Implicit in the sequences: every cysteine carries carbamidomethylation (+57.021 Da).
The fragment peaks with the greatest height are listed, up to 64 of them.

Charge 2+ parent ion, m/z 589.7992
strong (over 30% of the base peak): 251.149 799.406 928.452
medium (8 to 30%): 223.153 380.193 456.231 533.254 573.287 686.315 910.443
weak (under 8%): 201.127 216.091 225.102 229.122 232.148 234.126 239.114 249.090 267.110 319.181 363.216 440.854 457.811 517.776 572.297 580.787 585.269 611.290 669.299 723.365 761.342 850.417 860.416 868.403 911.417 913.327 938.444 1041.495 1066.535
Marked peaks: 456.231 [y4]; 585.269 [y5 +E]; 686.315 [y6 +T]; 799.406 [y7 +L]; 928.452 [y8 +E]; 533.254 [y9++ +H]; 251.149 [b2 +IH]; 380.193 [b3 +E]; 723.365 [b6 +LTE]; 860.416 [b7 +H]; 669.299 [y6-NH3]; 910.443 [y8-H2O]; 911.417 [y8-NH3]; 223.153 [a2]; 580.787 [precursor-H2O++]; 239.114 [int(HE-CO)]; 267.110 [int(HE)]
Assignment: IHELTEHSGR (99%)
PTMs: none; Chemical formula: C49H79N17O17; Calculated monoisotopic mass: 1177.5840 Da; Explained intensity: 80%; Backbone bonds with an ion: 7 of 9; Residues the ladder does not order: S8-R10

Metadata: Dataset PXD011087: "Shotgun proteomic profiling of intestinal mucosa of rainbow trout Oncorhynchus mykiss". The specimen is from Oncorhynchus mykiss. Experimental condition: material: posterior intestinal mucosa; treatment: Yersinia ruckeri biotype 2 (A7959-11) bath exposure; time: 3 days post exposure; extract: FASP tryptic digest. Cleavage enzyme: trypsin. Spectra were acquired on TripleTOF 5600.